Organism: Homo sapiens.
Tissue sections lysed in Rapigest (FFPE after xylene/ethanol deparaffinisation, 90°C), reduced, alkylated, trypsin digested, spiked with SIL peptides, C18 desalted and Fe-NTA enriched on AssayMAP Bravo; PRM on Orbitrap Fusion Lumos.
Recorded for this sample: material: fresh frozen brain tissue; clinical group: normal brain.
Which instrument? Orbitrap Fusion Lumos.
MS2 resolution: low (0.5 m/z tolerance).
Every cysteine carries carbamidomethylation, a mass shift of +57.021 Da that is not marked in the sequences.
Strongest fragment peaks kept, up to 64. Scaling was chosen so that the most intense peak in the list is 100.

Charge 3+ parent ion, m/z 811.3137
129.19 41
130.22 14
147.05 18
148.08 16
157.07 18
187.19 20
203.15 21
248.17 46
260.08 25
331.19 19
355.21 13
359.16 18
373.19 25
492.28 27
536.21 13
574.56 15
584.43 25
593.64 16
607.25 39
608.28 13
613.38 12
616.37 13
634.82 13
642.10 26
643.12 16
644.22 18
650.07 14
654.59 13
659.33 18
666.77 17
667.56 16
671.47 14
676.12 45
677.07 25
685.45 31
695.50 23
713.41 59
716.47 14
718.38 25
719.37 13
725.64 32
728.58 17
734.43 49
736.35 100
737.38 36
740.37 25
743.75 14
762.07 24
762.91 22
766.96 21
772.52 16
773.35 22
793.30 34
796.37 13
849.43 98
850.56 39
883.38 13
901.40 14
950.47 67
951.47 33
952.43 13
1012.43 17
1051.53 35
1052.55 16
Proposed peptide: SDGVKES(+79.97)SES(+79.97)TNTTIEDEDTK, probability 0.25 / SDGVKESS(+79.97)ES(+79.97)TNTTIEDEDTK, probability 0.20 / SDGVKES(+79.97)SEST(+79.97)NTTIEDEDTK, probability 0.20 / SDGVKESS(+79.97)EST(+79.97)NTTIEDEDTK, probability 0.15
Localization is not certain.
Observed mass: 2430.919 Da
Assigned peaks (top candidate):
y1-18	129.19
y1	147.05
b2	203.15
y2	248.17
b3	260.08
a4	331.19
b4	359.16
y4	492.28
y5	607.25
y5+i	608.28
b6	616.37
y6	736.35
y6+i	737.38
y7	849.43
y7+i	850.56
b9-98	901.40
y8	950.47
y8+i	951.47
y9	1051.53
y9+i	1052.55